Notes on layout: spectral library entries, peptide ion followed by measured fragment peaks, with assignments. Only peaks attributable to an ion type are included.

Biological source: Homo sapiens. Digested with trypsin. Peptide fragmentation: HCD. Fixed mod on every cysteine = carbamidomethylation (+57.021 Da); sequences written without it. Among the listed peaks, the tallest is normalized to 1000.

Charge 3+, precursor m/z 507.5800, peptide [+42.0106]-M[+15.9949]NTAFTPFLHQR
162.058 = 1000 a1+
797.442 = 799 y6+
440.237 = 287 y3+
120.081 = 285 F immonium
304.096 = 267 b2+
217.135 = 247 int. PF-CO
553.318 = 236 y4+
700.392 = 175 y5+
216.098 = 165 int. NT
399.226 = 162 y6++
898.495 = 145 y7+
387.134 = 138 b3-H2O+
303.178 = 124 y2+
245.129 = 113 int. PF
175.119 = 100 y1+
249.124 = 87 int. FT
320.161 = 87 int. TAF
458.169 = 87 b4-H2O+
405.146 = 84 b3+
1045.557 = 82 y8+
221.129 = 75 int. FT-CO
173.092 = 63 int. TA
219.113 = 63 int. AF
706.284 = 63 b6-H2O+
191.118 = 39 int. AF-CO
110.071 = 39 H immonium
Chance of being right: 99%

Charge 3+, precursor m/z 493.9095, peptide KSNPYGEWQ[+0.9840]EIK
136.076 = 1000 Y immonium
890.426 = 596 y7+
704.361 = 494 y5+
427.229 = 396 b4+
159.092 = 314 W immonium
330.177 = 306 b3+
518.282 = 233 y4+
129.103 = 215 y1-H2O+
260.198 = 189 y2+
445.171 = 164 int. EWQ[+0.9840]
147.113 = 160 y1+
313.150 = 147 b3-NH3+
187.071 = 145 int. GE
371.230 = 144 y3-H2O+
410.204 = 133 b4-NH3+
500.272 = 124 y4-H2O+
389.240 = 117 y3+
409.221 = 115 b4-H2O+
344.171 = 114 y5-NH3++
130.086 = 112 y1-NH3+
872.421 = 97 y7-H2O+
647.314 = 94 b6+
316.129 = 80 int. EW
447.189 = 79 int. PYGE
590.293 = 49 b5+
259.092 = 42 int. Q[+0.9840]E
Chance of being right: 99%